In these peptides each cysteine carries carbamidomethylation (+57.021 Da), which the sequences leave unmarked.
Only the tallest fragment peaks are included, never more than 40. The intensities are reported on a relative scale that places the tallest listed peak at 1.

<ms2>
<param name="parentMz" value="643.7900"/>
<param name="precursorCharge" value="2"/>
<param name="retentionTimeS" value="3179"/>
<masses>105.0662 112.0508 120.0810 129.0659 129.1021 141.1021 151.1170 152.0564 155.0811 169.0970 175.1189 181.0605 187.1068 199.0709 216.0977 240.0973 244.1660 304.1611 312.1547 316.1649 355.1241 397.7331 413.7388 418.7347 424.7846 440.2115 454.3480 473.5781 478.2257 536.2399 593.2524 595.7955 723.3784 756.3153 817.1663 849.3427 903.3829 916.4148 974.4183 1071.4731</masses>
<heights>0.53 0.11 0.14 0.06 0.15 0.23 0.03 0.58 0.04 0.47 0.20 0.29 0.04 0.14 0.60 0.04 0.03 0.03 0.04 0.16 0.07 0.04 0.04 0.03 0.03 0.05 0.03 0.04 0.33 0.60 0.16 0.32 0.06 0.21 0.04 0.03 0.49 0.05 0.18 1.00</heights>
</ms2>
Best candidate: SQPAFYDSSER, secure, 99%
Calculated mass: 1285.5575 Da | Mass error: +6.2 ppm | Explained intensity: 64% | Bonds covered: 8 of 10 | Source protein: Synaptopodin-2 (SYNPO2, Q9UMS6) | Position in protein: 656-666 | Observed mass: 1285.565 Da | Order taken from the database: S1-Q2
Interpreted peaks: 120.0810 is imm F | 141.1021 is int PA-CO | 169.0970 is int PA | 175.1189 is y1 | 199.0709 is b2-NH3 | 216.0977 is b2 | 304.1611 is y2 | 316.1649 is int PAF | 478.2257 is y4 | 536.2399 is y9++ | 593.2524 is y5 | 756.3153 is y6 | 903.3829 is y7 | 974.4183 is y8 | 1071.4731 is y9

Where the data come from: Taxonomy: Homo sapiens. The sample: method: Q Exactive. For these spectra the fragmentation method was HCD.